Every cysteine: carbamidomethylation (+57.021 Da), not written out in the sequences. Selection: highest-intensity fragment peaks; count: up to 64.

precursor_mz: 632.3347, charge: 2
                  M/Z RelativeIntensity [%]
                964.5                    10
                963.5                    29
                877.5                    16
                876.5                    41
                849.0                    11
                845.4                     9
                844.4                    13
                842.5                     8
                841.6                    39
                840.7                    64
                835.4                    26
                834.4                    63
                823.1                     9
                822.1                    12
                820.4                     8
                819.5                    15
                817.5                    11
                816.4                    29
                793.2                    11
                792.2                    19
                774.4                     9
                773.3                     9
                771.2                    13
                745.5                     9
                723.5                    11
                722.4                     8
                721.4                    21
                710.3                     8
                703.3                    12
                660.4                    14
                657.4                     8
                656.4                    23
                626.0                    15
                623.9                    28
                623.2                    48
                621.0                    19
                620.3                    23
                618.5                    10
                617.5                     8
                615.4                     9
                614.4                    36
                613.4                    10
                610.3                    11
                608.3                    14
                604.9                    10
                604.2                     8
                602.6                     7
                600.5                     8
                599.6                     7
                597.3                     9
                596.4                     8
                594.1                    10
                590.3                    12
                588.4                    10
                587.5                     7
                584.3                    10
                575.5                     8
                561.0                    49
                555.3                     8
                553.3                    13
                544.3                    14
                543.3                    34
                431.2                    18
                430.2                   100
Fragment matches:
430.2 → y4
543.3 → y5 +L
656.4 → y6 +I
819.5 → y7 +Y
876.5 → y8 +G
608.3 → b6
721.4 → b7 +I
834.4 → b8 +L
590.3 → b6-H2O
703.3 → b7-H2O
816.4 → b8-H2O
623.2 → parent-H2O++
431.2 → y4 M+1
544.3 → y5 M+1
657.4 → y6 M+1
722.4 → b7 M+1
817.5 → b8-H2O M+1
820.4 → y7 M+1
835.4 → b8 M+1
877.5 → y8 M+1
Peptide: ATSQGYILPEGK
Confidence in the match: 0.99
Runners-up: none
PTMs: none; Precursor error: +3.3 ppm; Matched intensity: 45%; Bonds covered: 5 of 11; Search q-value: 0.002; Cleavage: one end was not made by the enzyme; Stretches of unproven order: A1-Q4, P9-K12

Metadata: Recorded for this sample: run type: standard; material: synthetic tryptic peptide pool. Peptides were fragmented with CID and the spectra were recorded on Orbitrap Fusion ETD. Fragment tolerance: 0.5 m/z. Material: synthetic peptides.